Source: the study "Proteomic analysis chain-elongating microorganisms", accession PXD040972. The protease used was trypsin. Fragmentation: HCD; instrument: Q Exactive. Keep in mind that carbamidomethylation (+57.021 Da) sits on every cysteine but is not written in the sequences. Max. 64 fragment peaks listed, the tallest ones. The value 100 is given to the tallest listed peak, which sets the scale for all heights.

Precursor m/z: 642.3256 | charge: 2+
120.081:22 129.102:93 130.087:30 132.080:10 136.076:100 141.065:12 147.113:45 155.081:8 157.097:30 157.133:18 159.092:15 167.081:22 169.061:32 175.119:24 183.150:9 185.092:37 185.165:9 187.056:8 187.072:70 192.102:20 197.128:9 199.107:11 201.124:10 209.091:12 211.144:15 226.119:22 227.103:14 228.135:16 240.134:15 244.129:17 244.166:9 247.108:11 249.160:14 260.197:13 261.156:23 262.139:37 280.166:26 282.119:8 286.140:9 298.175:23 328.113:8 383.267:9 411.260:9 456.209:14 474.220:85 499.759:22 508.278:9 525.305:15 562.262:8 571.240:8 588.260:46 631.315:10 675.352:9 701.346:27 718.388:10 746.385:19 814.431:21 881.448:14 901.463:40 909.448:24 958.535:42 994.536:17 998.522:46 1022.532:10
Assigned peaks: 147.113: y1 | 262.139: y2 | 474.220: y4 | 588.260: y5 | 701.346: y6 | 814.431: y7 | 901.463: y8 | 998.522: y9 | 499.759: y9²⁺ | 187.072: b2 | 286.140: b3 | 129.102: y1-H2O | 130.087: y1-NH3 | 244.129: y2-H2O | 456.209: y4-H2O | 571.240: y5-NH3 | 169.061: b2-H2O | 280.166: int(PSI-H2O) | 298.175: int(PSI) | 328.113: int(PDD) | 411.260: int(PSII) | 525.305: int(PSIIN)
Putative peptide: EGVPSIINPDDK
Conf.: 99%
Alternative assignments: none in contention
Modified residues: none; Cleavages seen: 9 of 11; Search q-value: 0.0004; Stretches of unproven order: E1-G2, P9-D10